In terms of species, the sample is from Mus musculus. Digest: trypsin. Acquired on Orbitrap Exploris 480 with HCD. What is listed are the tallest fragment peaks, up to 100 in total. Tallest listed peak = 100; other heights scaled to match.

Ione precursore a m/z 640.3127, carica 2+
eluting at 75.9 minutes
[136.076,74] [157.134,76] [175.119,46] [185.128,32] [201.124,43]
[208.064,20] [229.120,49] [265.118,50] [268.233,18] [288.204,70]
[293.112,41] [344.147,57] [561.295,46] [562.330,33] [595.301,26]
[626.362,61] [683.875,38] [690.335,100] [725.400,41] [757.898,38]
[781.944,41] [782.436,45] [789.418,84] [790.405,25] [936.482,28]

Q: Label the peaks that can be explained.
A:
  175.119 y1
  201.124 a2
  229.120 b2
  288.204 y2
  344.147 b3
  561.295 y5
  690.335 y6
  789.418 y7
  936.482 y8

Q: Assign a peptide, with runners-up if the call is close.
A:
#1 LDDFVETGDIR (confidence 99%)